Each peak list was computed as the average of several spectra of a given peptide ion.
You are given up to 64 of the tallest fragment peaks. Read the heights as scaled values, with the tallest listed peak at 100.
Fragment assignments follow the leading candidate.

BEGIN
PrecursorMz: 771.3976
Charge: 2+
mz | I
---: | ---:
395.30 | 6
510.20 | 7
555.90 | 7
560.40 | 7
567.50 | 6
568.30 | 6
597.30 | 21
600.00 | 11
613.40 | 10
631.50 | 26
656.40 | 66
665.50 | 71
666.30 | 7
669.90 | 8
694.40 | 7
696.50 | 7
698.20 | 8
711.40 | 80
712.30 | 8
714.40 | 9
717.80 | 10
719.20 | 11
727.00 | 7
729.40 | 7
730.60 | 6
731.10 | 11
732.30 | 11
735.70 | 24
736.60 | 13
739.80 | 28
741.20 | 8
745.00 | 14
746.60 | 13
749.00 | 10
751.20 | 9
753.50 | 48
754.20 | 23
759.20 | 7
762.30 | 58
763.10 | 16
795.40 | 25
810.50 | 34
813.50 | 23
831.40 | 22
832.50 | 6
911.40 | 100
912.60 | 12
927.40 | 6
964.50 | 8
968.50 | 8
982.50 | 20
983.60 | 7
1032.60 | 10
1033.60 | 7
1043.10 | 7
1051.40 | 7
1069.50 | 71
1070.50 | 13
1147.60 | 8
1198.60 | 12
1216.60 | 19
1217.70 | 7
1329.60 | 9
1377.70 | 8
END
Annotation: [(395.30, "y3"), (510.20, "y4"), (560.40, "b5"), (597.30, "y5"), (613.40, "b6-H2O"), (631.50, "b6"), (656.40, "y12-H2O^2+"), (665.50, "y12^2+"), (694.40, "y6-NH3"), (711.40, "y6"), (712.30, "y6 isotope"), (714.40, "b7-H2O"), (762.30, "prec-H2O^2+"), (810.50, "y7"), (813.50, "b8-H2O"), (831.40, "b8"), (832.50, "b8 isotope"), (911.40, "y8"), (912.60, "y8 isotope"), (927.40, "b9-H2O"), (964.50, "y9-H2O"), (982.50, "y9"), (983.60, "y9 isotope"), (1032.60, "b10"), (1033.60, "b10 isotope"), (1051.40, "y10-H2O"), (1069.50, "y10"), (1070.50, "y10 isotope"), (1147.60, "b11"), (1198.60, "y11-H2O"), (1216.60, "y11"), (1217.70, "y11 isotope"), (1329.60, "y12"), (1377.70, "b13-H2O")]
Sequence: VILM(ox)SATVNSDTFK [99%]
Modified residues: oxidation on M4
Theoretical neutral mass: 1540.7807 Da
Explained intensity: 68%
Organism: Schizosaccharomyces pombe

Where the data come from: Sampled organism(s): Schizosaccharomyces pombe. The fragments were produced by CID. MS2 resolution: low (0.5 m/z tolerance).